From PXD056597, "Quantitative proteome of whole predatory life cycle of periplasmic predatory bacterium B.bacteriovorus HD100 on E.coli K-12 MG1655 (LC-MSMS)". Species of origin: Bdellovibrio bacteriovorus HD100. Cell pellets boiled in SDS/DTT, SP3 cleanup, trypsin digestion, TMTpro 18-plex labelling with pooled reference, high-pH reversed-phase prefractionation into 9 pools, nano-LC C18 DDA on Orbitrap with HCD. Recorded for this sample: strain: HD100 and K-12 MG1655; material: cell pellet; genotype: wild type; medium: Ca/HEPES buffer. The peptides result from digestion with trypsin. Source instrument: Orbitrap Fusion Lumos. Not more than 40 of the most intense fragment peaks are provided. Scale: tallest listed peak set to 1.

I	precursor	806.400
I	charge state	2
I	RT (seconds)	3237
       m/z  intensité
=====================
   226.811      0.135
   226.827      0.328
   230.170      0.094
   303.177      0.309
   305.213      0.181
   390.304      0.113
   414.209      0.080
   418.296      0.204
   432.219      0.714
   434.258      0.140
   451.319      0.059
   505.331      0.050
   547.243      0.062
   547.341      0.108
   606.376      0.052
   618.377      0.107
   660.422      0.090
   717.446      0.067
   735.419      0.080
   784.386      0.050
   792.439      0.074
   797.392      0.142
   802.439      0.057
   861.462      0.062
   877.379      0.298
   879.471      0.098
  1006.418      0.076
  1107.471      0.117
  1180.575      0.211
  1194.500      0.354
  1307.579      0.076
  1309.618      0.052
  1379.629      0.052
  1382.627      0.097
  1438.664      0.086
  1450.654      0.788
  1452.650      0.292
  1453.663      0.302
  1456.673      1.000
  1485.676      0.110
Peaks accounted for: y3 +GAR at 303.18 | y4 +E at 432.22 | y5 +D at 547.24 | y8 +GSW at 877.38 | y9 +E at 1006.42 | y10 +T at 1107.47 | y11 +S at 1194.50 | b1 +[+304.2071]-L at 418.30 | b2 +S at 505.33 | b3 +T at 606.38 | b4 +E at 735.42 | b5 +G at 792.44 | b6 +S at 879.47 | b8 +WD at 1180.58 | b9 +E at 1309.62 | y4-H2O at 414.21 | b6-H2O at 861.46 | a1 at 390.30 | p-H2O++ at 797.39 | whole tag at 305.21
Possible peptides:
#1 [+304.2071]-LSTEGSWDEGAR	99%
Theoretical neutral mass: 1610.7861 Da; Matched intensity: 45%; Protein match: AsmA-like C-terminal domain-containing protein (Bd2199, Q6ML23); Taxon: Bdellovibrio bacteriovorus